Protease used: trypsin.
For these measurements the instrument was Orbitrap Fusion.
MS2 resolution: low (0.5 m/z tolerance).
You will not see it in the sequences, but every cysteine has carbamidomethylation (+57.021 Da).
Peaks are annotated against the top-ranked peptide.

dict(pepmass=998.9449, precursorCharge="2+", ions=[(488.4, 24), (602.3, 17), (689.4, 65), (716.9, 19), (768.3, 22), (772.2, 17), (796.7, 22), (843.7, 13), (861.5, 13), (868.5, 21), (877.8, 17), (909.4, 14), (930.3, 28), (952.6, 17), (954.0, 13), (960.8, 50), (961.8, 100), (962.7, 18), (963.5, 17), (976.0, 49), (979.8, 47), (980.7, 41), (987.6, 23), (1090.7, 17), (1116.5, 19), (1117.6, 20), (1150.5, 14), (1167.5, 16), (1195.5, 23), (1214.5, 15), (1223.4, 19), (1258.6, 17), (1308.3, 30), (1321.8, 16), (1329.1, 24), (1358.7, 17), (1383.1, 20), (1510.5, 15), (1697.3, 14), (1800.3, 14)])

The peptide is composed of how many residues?
Peptide length = 19 residues.

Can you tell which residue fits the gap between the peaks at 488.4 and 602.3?
A residue mass of 114.0, that of asparagine (N), matches the observed gap of 113.9.

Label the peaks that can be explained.
488.4 y4 | 602.3 y5 | 689.4 y6 | 768.3 b7 | 930.3 y9 | 987.6 y10 | 1116.5 y11 | 1167.5 a12 | 1195.5 b12 | 1358.7 y13

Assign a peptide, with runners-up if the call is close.
AFSDM[+15.9949]AELEGGAISNPDEK, near certain, 99%

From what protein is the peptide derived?
Glucose-6-phosphate isomerase (KP509_11G085000, A0A8T2TXF1), residues 164 to 182 (shared; other genes: 1).

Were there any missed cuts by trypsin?
No, none.

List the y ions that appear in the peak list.
y4, y5, y6, y9, y10, y11 and y13.